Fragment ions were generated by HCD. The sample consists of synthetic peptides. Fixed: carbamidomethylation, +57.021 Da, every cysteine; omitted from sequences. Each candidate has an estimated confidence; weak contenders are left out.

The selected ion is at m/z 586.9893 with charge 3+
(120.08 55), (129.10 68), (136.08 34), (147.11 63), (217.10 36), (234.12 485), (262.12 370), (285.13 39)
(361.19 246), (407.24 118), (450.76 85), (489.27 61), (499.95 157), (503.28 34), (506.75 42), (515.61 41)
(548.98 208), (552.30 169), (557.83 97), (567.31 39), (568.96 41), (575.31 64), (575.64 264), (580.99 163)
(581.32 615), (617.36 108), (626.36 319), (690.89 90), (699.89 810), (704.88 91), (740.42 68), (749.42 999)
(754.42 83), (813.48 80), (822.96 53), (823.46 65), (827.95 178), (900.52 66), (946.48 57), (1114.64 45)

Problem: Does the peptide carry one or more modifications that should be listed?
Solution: No reportable modification.

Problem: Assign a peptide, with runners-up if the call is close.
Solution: NFVFHTLSPVKAEAAK - 0.99

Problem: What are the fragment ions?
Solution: imm F = 120.08; y1-H2O = 129.10; y1 = 147.11; a2 = 234.12; b2 = 262.12; internal FH = 285.13; b3 = 361.19; y8 2+ = 407.24; y9 2+ = 450.76; y5 = 489.27; y14 3+ = 499.95; y15 3+ = 548.98; y11 2+ = 557.83; parent-H2O 3+ = 580.99; parent-NH3 3+ = 581.32; y6 = 617.36; y12 2+ = 626.36; y13-H2O 2+ = 690.89; y13 2+ = 699.89; y14-H2O 2+ = 740.42; y14 2+ = 749.42; y8 = 813.48; y15 2+ = 822.96; y15 2+ 13C = 823.46; y9 = 900.52; b8 = 946.48; y11 = 1114.64